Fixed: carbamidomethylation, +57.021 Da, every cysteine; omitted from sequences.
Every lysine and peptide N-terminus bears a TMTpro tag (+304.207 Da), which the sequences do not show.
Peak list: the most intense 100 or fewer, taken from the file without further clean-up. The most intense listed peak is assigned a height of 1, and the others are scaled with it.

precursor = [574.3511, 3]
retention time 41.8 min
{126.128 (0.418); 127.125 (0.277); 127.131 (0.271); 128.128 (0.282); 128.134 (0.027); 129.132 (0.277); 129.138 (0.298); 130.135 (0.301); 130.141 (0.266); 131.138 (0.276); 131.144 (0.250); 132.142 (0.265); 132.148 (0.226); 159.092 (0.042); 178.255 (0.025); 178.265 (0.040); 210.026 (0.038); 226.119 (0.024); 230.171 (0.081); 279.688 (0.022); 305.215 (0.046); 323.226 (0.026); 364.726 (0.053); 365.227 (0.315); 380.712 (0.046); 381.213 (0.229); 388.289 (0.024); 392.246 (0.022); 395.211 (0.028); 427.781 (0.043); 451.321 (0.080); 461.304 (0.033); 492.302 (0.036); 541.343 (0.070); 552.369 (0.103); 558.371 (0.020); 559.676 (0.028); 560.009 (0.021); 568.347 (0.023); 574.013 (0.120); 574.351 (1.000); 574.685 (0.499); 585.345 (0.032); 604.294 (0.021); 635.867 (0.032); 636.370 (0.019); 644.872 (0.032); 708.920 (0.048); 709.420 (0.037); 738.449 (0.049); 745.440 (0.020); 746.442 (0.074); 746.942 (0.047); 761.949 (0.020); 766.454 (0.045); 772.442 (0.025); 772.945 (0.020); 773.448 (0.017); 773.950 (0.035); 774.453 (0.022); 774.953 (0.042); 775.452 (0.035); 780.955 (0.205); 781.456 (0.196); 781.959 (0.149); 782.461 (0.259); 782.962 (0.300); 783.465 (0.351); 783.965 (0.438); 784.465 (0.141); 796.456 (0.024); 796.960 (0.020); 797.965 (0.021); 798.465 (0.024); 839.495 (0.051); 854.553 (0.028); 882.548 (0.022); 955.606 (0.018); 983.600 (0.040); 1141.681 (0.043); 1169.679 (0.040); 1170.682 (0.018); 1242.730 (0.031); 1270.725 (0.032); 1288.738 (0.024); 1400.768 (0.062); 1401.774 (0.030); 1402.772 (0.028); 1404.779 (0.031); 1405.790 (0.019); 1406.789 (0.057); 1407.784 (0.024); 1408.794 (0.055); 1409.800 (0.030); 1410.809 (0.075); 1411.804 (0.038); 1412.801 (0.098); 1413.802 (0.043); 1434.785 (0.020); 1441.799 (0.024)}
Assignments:
451.321 → y1 +K
552.369 → y2 +T
738.449 → y3 +W
839.495 → y4 +T
558.371 → b2 +PR
279.688 → b2 2+
392.246 → b4 2+ +PQ
882.548 → b5 +V
983.600 → b6 +T
492.302 → b6 2+
1169.679 → b7 +W
585.345 → b7 2+
1270.725 → b8 +T
635.867 → b8 2+
541.343 → b2-NH3
766.454 → b4-NH3
854.553 → a5
955.606 → a6
1141.681 → a7
1242.730 → a8
568.347 → precursor-H2O 3+
574.351 → precursor 3+
159.092 → W immonium
305.215 → intact tag
126.128 → reporter
127.125 → reporter
127.131 → reporter
128.128 → reporter
128.134 → reporter
129.132 → reporter
129.138 → reporter
130.135 → reporter
130.141 → reporter
131.138 → reporter
131.144 → reporter
132.142 → reporter
132.148 → reporter
574.685 → precursor 3+ isotope
636.370 → b8 2+ isotope
1170.682 → b7 isotope
Suggested sequence: PRPQVTWTK (confident)
Modified residues: only the fixed ones; Formula: C67[13C]14H131N17[15N]4O19; Theoretical neutral mass: 1720.0281 Da; Precursor error: +1.9 ppm; Explained intensity: 57%; Backbone bonds with an ion: 6 of 8; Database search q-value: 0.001; Protein's organism: Mus musculus; Residues whose order the peaks leave open: P1-R2, P3-Q4

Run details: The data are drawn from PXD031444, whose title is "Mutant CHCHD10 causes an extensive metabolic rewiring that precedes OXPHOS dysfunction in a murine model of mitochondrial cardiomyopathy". The sample was prepared from Mus musculus. The sample: material: heart. Proteolytic enzyme: trypsin. Fragment spectra were generated by HCD and measured on Orbitrap Fusion Lumos.